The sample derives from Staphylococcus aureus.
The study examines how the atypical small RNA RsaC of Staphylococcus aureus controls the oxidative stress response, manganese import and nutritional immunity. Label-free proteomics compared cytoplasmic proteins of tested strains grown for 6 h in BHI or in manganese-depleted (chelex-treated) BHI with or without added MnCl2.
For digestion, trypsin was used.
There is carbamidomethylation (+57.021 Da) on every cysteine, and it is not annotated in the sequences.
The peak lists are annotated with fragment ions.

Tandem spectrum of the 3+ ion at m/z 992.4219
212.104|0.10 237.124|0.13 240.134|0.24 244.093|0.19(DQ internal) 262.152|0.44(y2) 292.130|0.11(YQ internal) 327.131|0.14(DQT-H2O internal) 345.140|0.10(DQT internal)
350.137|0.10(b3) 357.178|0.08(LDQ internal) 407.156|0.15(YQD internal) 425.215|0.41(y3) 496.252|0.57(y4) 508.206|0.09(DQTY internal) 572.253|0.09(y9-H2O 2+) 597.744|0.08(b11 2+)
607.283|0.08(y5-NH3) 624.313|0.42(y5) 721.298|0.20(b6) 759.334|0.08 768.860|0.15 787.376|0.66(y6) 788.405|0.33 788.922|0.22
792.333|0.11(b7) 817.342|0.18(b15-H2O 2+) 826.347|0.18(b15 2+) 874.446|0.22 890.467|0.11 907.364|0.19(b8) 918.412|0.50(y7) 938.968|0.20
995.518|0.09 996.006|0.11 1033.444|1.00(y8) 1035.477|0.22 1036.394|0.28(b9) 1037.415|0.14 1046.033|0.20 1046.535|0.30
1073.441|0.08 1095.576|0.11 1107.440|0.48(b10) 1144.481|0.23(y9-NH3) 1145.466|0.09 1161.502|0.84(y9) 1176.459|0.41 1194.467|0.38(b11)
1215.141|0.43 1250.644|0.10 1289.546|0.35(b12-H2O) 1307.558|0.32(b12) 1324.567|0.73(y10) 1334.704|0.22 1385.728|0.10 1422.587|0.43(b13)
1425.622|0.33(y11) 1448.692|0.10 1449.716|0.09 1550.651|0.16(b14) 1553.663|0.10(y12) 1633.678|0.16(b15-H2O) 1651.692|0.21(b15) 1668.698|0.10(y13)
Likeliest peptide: DAYSFHADEASLDQTYQDMYQAYSR
Match probability: 0.99
Alternative assignments: n/a
Formula: C129H179N33O47S
Theoretical neutral mass: 2974.2352 Da
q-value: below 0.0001
Taxon: Staphylococcus aureus